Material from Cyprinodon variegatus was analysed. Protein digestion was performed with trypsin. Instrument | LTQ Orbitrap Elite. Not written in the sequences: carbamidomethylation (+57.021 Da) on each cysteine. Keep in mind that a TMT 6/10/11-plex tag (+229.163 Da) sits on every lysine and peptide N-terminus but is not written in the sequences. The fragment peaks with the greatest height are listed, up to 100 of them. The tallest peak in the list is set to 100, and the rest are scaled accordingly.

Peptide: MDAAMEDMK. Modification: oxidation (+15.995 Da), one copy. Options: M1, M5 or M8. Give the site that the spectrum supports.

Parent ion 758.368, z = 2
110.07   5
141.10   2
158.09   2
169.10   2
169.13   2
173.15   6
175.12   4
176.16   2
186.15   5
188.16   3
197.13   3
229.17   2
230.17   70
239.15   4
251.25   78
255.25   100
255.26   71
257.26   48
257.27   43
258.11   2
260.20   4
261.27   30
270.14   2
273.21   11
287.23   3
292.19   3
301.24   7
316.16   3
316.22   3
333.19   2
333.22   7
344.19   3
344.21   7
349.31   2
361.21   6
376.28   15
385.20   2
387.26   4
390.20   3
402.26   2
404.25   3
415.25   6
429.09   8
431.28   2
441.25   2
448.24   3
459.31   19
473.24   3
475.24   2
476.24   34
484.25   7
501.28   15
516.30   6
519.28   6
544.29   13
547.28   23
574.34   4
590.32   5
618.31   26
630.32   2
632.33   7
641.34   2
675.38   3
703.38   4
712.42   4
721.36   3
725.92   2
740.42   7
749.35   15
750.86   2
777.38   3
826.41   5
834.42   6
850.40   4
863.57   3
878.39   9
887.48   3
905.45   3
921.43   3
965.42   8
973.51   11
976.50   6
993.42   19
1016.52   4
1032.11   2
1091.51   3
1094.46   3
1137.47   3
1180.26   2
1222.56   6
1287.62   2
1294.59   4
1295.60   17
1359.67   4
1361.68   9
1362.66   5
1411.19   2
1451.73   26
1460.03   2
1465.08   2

The modified residue is M8: MDAAMEDM(ox)K. On the basis of b6 at 878.39 and b7 at 993.42, the site that fits is M8, not M5. There is a fit between b2 at 476.24, b3 at 547.28 and b4 at 618.31 and M8, and none between b2 at 476.24, b3 at 547.28 and b4 at 618.31 and M1.

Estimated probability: 99%
Annotated peaks: 230.17 is tag ion | 476.24 is b2 | 618.31 is b4 | 547.28 is b3 | 459.31 is y2-64 | 993.42 is b7 | 376.28 is y1 | 749.35 is b5 | 878.39 is b6 | 965.42 is a7 | 333.22 is a1 | 519.28 is a3 | 834.42 is y5-64 | 361.21 is b1 | 976.50 is y7-64 | 590.32 is a4 | 574.34 is y3-64 | 703.38 is y4-64 | 850.40 is a6 | 721.36 is a5 | 448.24 is a2